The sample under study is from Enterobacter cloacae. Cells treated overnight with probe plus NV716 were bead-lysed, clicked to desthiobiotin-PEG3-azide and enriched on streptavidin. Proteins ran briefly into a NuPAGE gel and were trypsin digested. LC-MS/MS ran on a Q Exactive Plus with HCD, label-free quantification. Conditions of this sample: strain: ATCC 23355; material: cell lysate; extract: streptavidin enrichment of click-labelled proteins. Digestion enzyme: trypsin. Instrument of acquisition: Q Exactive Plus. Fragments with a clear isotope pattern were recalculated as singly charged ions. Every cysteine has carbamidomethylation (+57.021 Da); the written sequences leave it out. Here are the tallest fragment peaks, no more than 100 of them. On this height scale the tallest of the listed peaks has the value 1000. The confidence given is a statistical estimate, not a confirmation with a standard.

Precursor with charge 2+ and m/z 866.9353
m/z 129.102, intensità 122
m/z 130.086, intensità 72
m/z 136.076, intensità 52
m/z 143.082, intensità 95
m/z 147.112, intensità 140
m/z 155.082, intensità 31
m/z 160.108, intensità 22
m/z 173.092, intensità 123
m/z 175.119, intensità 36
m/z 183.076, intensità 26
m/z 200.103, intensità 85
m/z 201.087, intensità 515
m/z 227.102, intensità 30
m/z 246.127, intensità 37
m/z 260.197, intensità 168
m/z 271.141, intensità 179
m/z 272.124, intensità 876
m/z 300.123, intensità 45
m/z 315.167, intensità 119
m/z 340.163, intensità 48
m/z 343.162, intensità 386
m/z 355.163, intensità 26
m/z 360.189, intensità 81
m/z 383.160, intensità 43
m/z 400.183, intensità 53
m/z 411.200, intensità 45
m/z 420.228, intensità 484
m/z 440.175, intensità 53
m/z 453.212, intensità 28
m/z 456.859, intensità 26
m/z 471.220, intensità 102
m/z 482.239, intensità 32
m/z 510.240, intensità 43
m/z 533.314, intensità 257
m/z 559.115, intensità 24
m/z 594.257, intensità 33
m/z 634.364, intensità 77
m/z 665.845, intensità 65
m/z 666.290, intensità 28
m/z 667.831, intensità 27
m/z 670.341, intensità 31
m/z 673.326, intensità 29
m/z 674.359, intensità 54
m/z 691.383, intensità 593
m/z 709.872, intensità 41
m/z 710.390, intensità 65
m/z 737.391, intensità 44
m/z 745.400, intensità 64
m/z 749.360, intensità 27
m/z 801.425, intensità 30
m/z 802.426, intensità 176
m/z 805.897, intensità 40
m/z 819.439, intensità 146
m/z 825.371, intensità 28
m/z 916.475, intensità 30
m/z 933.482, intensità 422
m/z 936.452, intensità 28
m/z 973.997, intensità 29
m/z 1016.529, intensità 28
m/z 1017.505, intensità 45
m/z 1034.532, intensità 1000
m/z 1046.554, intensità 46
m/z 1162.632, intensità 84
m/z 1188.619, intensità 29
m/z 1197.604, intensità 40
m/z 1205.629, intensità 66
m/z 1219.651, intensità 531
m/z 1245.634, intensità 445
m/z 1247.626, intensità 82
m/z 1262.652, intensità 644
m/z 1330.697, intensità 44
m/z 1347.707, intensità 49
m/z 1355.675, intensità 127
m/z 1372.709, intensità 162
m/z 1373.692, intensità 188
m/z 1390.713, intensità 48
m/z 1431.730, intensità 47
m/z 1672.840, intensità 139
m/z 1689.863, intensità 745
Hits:
1) AEAAQGK(+43.01)TNQGTLCLK 90%
Formula: C70H121N23O26S
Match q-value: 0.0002
Observed mass: 1731.856 Da
Order taken from the database: A1-E2
Assigned peaks:
m/z 147.112: y1
m/z 260.197: y2
m/z 420.228: y3
m/z 533.314: y4
m/z 634.364: y5
m/z 691.383: y6
m/z 819.439: y7
m/z 933.482: y8
m/z 1034.532: y9
m/z 1205.629: y10
m/z 1262.652: y11
m/z 1390.713: y12
m/z 201.087: b2
m/z 272.124: b3
m/z 343.162: b4
m/z 471.220: b5
m/z 129.102: y1-H2O
m/z 130.086: y1-NH3
m/z 674.359: y6-NH3
m/z 801.425: y7-H2O
m/z 1016.529: y9-H2O
m/z 1017.505: y9-NH3
m/z 1245.634: y11-NH3
m/z 1372.709: y12-H2O
m/z 1373.692: y12-NH3
m/z 183.076: b2-H2O
m/z 453.212: b5-H2O
m/z 173.092: a2
m/z 315.167: a4
m/z 143.082: internal AA
m/z 200.103: internal AQ
m/z 271.141: internal AAQ
m/z 400.183: internal EAAQ